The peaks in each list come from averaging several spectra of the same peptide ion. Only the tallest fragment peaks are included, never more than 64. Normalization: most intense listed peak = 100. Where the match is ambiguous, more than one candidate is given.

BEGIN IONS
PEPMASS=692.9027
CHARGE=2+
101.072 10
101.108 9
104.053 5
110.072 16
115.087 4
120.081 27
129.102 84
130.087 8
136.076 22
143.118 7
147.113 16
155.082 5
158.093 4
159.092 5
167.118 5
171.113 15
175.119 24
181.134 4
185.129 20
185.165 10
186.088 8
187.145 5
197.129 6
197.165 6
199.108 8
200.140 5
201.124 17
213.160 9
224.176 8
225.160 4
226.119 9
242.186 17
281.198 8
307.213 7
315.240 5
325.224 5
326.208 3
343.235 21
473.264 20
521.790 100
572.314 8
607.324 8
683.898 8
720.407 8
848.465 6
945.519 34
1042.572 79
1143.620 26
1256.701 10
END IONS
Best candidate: KLTPPQISTLMR
Confidence: secure
Elemental formula: C61H109N17O17S
Cleavages seen: 8 of 11
Protein match: DNA-binding and peroxide stress resistance protein YaaA (yaaA, P0A8I3)
Residues: 40-51
Taxon: Escherichia coli
Residues whose order the peaks leave open: S8-M11
Peak annotations: 101.072 -> Imm-Q, 101.108 -> a_1, 104.053 -> Imm-M, 158.093 -> y_1-NH3, 171.113 -> internal-TP-CO, 175.119 -> y_1, 199.108 -> internal-TP, 201.124 -> internal-IS, 224.176 -> b_2-H2O, 225.160 -> b_2-NH3, 226.119 -> internal-PQ, 242.186 -> b_2, 315.240 -> a_3, 325.224 -> b_3-H2O, 326.208 -> b_3-NH3, 343.235 -> b_3, 473.264 -> y_8²⁺, 521.790 -> y_9²⁺, 572.314 -> y_10²⁺, 607.324 -> y_5, 683.898 -> p-H2O²⁺, 720.407 -> y_6, 848.465 -> y_7, 945.519 -> y_8, 1042.572 -> y_9, 1143.620 -> y_10, 1256.701 -> y_11

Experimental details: Taxon: Escherichia coli. Fragment ions were generated by HCD.